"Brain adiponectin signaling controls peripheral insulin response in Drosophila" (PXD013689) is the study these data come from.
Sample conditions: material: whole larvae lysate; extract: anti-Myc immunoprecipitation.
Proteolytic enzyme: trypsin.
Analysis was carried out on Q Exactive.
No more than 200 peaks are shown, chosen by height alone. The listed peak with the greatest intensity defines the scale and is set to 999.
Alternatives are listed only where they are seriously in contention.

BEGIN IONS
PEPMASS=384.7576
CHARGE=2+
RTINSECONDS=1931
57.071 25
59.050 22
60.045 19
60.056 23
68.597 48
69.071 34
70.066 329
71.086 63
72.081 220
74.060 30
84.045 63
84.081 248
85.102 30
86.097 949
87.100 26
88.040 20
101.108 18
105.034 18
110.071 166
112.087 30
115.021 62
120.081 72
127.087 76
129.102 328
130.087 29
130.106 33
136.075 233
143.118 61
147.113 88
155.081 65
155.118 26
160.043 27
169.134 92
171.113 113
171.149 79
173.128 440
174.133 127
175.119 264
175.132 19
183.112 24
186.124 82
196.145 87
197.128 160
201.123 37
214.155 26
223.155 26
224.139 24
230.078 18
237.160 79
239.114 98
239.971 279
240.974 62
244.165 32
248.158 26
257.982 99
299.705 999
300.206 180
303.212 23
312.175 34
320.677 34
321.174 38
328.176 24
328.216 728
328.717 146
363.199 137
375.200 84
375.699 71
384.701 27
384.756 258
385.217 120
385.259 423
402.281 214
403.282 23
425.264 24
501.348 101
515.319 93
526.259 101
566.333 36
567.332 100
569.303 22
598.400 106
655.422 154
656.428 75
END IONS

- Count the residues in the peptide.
  A total of 7 residues.

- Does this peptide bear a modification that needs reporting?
  Nope.

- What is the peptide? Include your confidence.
  IGPVVKR
P(correct): 99%

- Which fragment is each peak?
  70.066 is Imm-P; 72.081 is Imm-V; 84.081 is Imm-K-NH3; 86.097 is Imm-L/I; 87.100 is Imm-L/I iso1; 101.108 is Imm-K; 112.087 is Imm-R-NH3; 127.087 is GP-CO internal; 143.118 is a2; 155.081 is GP internal; 169.134 is PV-CO internal; 171.113 is b2; 175.119 is y1; 197.128 is PV internal; 299.705 is y5++; 300.206 is y5++ iso1; 303.212 is y2; 328.216 is y6++; 328.717 is y6++ iso1; 384.756 is precursor++; 402.281 is y3; 403.282 is y3 iso1; 501.348 is y4; 598.400 is y5; 655.422 is y6; 656.428 is y6 iso1

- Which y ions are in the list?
  y1, y2, y3, y4, y5 and y6.

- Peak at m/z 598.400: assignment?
  For m/z 598.400, the assignment is y5: the last 5 residues (PVVKR), charge 1+.